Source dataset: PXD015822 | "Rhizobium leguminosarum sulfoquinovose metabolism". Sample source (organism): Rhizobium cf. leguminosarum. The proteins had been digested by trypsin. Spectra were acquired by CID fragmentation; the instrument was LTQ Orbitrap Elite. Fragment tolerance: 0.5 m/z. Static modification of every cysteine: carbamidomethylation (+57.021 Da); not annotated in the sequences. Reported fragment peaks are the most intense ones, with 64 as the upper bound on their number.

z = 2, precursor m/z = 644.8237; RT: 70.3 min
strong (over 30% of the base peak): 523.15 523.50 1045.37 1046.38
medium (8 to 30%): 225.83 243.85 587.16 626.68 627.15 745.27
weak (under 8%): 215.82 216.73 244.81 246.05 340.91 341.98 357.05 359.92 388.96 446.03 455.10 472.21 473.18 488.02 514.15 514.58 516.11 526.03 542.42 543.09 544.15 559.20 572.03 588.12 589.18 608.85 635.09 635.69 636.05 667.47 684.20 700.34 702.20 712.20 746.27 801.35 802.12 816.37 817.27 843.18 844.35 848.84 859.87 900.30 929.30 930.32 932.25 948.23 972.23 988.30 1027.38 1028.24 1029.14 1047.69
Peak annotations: b2-H2O (225.83), b2 or y2 (243.85), y3 (357.05), y4 (472.21), y9(2+) (523.15), y5 (587.16), y5 isotope (588.12), precursor-H2O(2+) (635.69), y6 (700.34), y7 (801.35), b7 (817.27), y8-H2O (930.32), y8 (948.23), b9-NH3 (1028.24), b9-NH3 isotope (1029.14), y9 or b9 (1045.37)
First choice: NEPFTLDDLPK
Confidence: almost certain
Modified residues: none
Elemental formula: C58H89N13O20
Monoisotopic mass: 1287.6347 Da
Matched intensity: 51%
Order not fixed by the main ion series: N1-E2, L9-K11